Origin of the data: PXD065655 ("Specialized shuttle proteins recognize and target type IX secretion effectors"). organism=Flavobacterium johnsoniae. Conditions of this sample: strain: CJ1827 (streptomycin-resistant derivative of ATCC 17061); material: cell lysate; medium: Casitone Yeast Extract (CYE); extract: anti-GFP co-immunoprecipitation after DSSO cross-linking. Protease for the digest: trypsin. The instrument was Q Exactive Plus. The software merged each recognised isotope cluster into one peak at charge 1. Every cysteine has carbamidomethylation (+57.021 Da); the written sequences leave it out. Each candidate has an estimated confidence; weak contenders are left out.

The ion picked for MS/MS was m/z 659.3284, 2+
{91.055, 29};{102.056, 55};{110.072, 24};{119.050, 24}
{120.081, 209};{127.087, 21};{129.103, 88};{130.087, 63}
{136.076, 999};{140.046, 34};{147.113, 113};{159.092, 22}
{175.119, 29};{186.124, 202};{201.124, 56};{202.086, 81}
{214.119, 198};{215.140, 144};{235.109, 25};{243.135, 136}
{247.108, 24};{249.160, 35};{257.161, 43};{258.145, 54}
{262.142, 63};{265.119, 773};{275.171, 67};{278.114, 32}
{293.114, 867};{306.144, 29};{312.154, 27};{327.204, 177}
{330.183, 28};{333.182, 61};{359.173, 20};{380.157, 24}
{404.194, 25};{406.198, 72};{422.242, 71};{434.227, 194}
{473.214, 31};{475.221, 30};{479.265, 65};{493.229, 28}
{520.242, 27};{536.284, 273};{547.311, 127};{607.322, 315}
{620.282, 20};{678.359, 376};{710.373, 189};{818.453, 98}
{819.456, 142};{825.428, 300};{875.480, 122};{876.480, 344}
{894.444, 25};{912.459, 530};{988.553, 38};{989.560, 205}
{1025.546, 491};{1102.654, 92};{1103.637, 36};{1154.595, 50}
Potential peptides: {"YELSFAAGGFQK": "confident"}
Formula: C62H88N14O18 | Calculated mass: 1316.6401 Da | Precursor error: +1.6 ppm | Explained intensity: 69% | Bonds covered: 11 of 11 | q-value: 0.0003 | Observed mass: 1316.642 Da | Residues the ladder does not order: none
Fragment annotation: 102.06: immonium E, 120.08: immonium F, 129.10: y1-H2O, 130.09: y1-NH3, 136.08: immonium Y, 147.11: y1, 201.12: int(LS), 215.14: int(EL-CO), 235.11: int(SF), 243.14: int(EL), 257.16: y2-H2O, 258.15: y2-NH3, 265.12: a2, 275.17: y2, 293.11: b2, 306.14: int(SFA), 406.20: b3, 422.24: y3, 475.22: b4-H2O, 479.27: y4, 493.23: b4, 536.28: y5, 607.32: y6, 678.36: y7, 825.43: y8, 894.44: y9-H2O, 912.46: y9, 1025.55: y10, 1154.60: y11